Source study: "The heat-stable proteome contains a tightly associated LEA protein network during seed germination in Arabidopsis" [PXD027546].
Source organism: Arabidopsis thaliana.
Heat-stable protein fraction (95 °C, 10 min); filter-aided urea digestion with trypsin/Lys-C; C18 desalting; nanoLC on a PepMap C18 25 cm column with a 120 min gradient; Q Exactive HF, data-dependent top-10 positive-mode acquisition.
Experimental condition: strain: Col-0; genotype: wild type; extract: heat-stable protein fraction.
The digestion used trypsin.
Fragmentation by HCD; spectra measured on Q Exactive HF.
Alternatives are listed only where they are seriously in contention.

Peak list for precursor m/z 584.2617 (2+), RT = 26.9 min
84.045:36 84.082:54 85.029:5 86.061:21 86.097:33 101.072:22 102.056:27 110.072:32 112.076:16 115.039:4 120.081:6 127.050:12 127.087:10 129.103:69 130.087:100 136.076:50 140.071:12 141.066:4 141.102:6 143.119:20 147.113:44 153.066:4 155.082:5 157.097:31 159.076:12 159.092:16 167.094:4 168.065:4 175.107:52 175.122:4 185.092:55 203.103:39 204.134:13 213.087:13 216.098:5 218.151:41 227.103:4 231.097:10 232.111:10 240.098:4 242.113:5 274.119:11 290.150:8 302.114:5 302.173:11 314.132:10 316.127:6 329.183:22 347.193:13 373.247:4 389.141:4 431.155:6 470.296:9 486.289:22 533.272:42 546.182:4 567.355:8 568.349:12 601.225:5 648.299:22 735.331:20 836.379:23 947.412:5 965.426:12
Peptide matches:
1. TTETSDWEAK: 99%
PTMs: none
Chemical formula: C49H74N12O21
Intensity explained: 63%
Bonds covered: 8 of 9
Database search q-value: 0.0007
Protein: Low-temperature-induced 65 kDa protein (LTI65, Q04980)
Protein positions: 152-161
Order taken from the database: none
Fragment ions:
m/z 147.113: y1 +K
m/z 218.151: y2 +A
m/z 347.193: y3 +E
m/z 533.272: y4 +W
m/z 648.299: y5 +D
m/z 735.331: y6 +S
m/z 836.379: y7 +T
m/z 965.426: y8 +E
m/z 203.103: b2 +TT
m/z 129.103: y1-H2O
m/z 130.087: y1-NH3
m/z 329.183: y3-H2O
m/z 947.412: y8-H2O
m/z 185.092: b2-H2O
m/z 314.132: b3-H2O
m/z 175.107: a2
m/z 213.087: int TE-H2O
m/z 231.097: int TE
m/z 274.119: int DW-CO
m/z 302.114: int DW
m/z 316.127: int WE
m/z 431.155: int DWE
m/z 84.045: imm(E-H2O)
m/z 84.082: imm(K-NH3)
m/z 102.056: imm(E)
m/z 159.092: imm(W)